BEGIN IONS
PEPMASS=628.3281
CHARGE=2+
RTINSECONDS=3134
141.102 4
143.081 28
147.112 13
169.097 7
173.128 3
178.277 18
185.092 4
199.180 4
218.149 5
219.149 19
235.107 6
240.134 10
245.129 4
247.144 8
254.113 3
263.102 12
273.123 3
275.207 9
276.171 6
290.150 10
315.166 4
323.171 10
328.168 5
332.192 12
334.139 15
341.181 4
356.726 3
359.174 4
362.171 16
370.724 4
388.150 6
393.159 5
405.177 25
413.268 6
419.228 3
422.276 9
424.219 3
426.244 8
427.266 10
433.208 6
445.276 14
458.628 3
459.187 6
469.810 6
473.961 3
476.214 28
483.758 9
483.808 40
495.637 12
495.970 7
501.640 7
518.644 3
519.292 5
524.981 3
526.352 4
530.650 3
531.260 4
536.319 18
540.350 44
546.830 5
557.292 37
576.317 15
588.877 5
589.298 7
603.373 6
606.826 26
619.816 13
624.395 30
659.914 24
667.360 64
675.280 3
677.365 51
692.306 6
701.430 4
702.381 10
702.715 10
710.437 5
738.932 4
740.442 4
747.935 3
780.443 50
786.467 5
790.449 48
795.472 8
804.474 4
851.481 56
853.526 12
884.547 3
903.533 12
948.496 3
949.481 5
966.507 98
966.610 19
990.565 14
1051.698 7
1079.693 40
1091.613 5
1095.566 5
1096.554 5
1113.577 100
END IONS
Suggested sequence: (carb)-VFDAIMNFKK
ID confidence: likely, 65%
Assignments: 143.081 [b1], 147.112 [y1], 235.107 [int(FD-CO)], 263.102 [int(FD)], 275.207 [y2], 276.171 [int(FK)], 290.150 [b2], 334.139 [int(FDA)], 359.174 [int(IMN)], 393.159 [int(MNF)], 405.177 [b3], 422.276 [y3], 426.244 [y7++], 476.214 [b4], 483.758 [y8++], 519.292 [y4-NH3], 536.319 [y4], 557.292 [y9++], 589.298 [b5], 619.816 [p-NH3++], 667.360 [y5], 780.443 [y6], 851.481 [y7], 948.496 [y8-H2O], 949.481 [y8-NH3], 966.507 [y8], 1095.566 [y9-H2O], 1096.554 [y9-NH3], 1113.577 [y9]

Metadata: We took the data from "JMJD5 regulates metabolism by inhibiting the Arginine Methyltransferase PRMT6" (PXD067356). Organisms in this study: Homo sapiens and Mus musculus. Experimental condition: genotype: JMJD5 catalytically dead mutant. Digestion of the proteins employed trypsin. Instrument and fragmentation method: Orbitrap Fusion Lumos, HCD.